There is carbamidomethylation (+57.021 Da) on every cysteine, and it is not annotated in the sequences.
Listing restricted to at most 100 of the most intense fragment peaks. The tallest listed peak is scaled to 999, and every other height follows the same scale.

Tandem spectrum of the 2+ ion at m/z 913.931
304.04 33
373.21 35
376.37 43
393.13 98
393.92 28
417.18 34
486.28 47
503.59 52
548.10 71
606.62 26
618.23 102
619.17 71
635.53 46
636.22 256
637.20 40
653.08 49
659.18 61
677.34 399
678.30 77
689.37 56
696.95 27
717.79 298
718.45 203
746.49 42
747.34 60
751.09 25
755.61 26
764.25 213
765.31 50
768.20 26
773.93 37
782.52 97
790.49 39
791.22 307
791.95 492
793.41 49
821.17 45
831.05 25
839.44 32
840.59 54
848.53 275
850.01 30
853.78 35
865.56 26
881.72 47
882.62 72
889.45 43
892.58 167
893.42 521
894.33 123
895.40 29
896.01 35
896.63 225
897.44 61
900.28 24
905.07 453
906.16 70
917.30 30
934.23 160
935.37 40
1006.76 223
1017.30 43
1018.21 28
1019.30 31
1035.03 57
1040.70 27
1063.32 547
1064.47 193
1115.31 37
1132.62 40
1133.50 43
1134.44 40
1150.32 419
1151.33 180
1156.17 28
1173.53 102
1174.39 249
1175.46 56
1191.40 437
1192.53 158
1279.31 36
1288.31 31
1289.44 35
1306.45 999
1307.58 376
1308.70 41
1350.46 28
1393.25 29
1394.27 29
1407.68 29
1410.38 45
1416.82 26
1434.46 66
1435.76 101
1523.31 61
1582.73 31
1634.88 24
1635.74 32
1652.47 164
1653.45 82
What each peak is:
y2 +ER: 304.04
y3 +L: 417.18
y4 +M: 548.10
y5 +E: 677.34
y7 +TD: 893.42
y9 +GI: 1063.32
y10 +Q: 1191.40
y11 +D: 1306.45
y12 +K: 1434.46
y12 2+: 717.79
y13 2+ +F: 791.22
y14 2+ +N: 848.53
b3 +MNF: 393.13
b5 +KD: 636.22
b6 +Q: 764.25
b7 +G: 821.17
b8 +I: 934.23
b10 +TD: 1150.32
b11 +E: 1279.31
b12 +M: 1410.38
b14 +LE: 1652.47
y5-H2O: 659.18
y10-H2O: 1173.53
y10-NH3: 1174.39
y11-NH3: 1289.44
y13-H2O 2+: 782.52
b5-H2O: 618.23
b8-NH3: 917.30
b9-H2O: 1017.30
b10-NH3: 1133.50
p-H2O 2+: 905.07
b5 M+1: 637.20
y5 M+1: 678.30
b6 M+1: 765.31
y7 M+1: 894.33
b8 M+1: 935.37
y9 M+1: 1064.47
b10 M+1: 1151.33
y10-NH3 M+1: 1175.46
y10 M+1: 1192.53
y11 M+1: 1307.58
b14 M+1: 1653.45
Proposed sequence: MNFKDQGITDEMLER
Conf.: confident
Mods: none
Formula: C76H123N21O27S2
Calculated mass: 1825.8339 Da
Explained intensity: 70%
Bonds covered: 13 of 14
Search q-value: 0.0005
Precursor neutral mass: 1825.847 Da

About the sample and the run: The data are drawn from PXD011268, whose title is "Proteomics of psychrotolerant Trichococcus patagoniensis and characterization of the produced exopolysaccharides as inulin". Sample source (organism): Trichococcus patagoniensis. Conditions of this sample: strain: DSM 18806T; material: cells; treatment: growth at 30 °C; extract: French press lysate, in-gel tryptic digest; fraction: gel slice b. Digestion: trypsin. MS2 spectra: CID, acquired on LTQ Orbitrap. Expect fragment mass errors of up to 0.5 m/z.